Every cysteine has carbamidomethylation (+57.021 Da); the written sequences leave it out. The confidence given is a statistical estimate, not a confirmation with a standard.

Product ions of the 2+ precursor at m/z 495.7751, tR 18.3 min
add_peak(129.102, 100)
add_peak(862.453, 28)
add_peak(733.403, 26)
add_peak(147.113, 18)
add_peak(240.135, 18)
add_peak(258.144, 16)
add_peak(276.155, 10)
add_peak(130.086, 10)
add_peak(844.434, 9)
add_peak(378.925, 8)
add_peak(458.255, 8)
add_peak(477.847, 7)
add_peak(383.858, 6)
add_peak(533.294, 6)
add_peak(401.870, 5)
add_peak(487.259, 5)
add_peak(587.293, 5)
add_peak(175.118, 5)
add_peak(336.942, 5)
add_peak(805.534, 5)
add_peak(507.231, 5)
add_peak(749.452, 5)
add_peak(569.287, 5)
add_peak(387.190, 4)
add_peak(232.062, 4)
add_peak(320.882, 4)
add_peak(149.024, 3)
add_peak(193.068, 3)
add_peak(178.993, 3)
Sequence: KESIKEEK [almost certain]
PTMs: none | Formula: C42H75N11O16 | Calculated mass: 989.5393 Da | Matched intensity: 77% | Cleavages seen: 5 of 7 | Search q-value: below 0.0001 | From protein: Translocation protein SEC62 (Sec62, Q7TP42) | Residues: 334-341 | Protein's organism: Rattus norvegicus
Identified fragments:
129.102	y1-H2O
862.453	y7
733.403	y6
147.113	y1
240.135	b2-H2O
258.144	b2
276.155	y2
130.086	y1-NH3
844.434	b7
458.255	b4
533.294	y4
487.259	p-NH3²⁺
387.190	y3-H2O

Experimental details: Species: Rattus norvegicus. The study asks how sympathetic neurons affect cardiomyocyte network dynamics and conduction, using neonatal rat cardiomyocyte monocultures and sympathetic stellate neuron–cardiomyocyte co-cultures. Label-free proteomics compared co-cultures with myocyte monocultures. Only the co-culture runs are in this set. Digestion enzyme: trypsin. The peptides were measured on Q Exactive.